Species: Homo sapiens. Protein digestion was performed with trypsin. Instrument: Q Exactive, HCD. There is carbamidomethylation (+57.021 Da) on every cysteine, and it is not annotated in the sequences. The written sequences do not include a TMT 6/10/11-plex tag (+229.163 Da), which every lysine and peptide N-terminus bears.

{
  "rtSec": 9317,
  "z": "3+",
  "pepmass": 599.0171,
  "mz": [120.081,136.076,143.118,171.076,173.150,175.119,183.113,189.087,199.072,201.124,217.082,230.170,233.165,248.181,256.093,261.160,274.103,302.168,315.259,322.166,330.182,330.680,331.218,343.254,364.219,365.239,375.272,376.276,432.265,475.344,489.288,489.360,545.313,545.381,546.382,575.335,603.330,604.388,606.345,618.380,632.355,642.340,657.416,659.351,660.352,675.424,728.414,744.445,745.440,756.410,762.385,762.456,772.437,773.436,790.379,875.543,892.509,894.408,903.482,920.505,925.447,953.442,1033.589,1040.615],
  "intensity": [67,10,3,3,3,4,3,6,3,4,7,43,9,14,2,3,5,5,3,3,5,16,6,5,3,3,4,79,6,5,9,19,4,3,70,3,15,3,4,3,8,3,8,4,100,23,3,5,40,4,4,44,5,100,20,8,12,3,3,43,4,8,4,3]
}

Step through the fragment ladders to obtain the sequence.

The precursor, m/z 599.0171 with charge state 3+, has neutral mass 1794.029 Da.

y series, read from the C-terminus, beginning at water plus a proton (19.018):
y1 376.276: +357.258 = K(+229.16)
y2 489.360: +113.084 = L/I
y3 546.382: +57.022 = G
y4 675.424: +129.042 = E
y5 762.456: +87.032 = S
y6 875.543: +113.087 = L/I
What remains between the final y ion and the whole peptide (MH+)? 919.49 = a gap of unknown composition

Starting from a proton (1.007), the b series reads from the N-terminus:
b1 331.218: +330.211 = T with the terminal +229.16
b2 432.265: +101.047 = T
b3 489.288: +57.023 = G
b4 603.330: +114.042 = N
b5 660.352: +57.022 = G
b6 773.436: +113.084 = L/I
b7 920.505: +147.069 = F
b8 1033.589: +113.084 = L/I

The matching peptide is TTGNGLFLSEGLK; 1794.029 Da is its calculated mass. Telling L from I takes more than these masses.

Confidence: confident, 99%
Fragment matches:
b(6)	773.436
b(5)	660.352
y(1)	376.276
y(3)	546.382
imm F	120.081
y(5)	762.456
b(7)	920.505
intact tag	230.170
a(6)	745.440
y(4)	675.424
y(2)	489.360
b(4)	603.330
a(7)	892.509
int(LF-CO)	233.165
b(3)	489.288
y(4)-H2O	657.416
a(5)	632.355
y(6)	875.543
int(SE)	217.082
int(SE-CO)	189.087
b(2)	432.265
b(1)	331.218
y(5)-H2O	744.445
int(SEG)	274.103
int(LS)	201.124
b(6)-NH3	756.410
b(8)	1033.589
b(5)-H2O	642.340
a(4)	575.335
b(7)-NH3	903.482
int(SE-H2O)	199.072
int(LF)	261.160
int(LS-H2O)	183.113
int(SEG-H2O)	256.093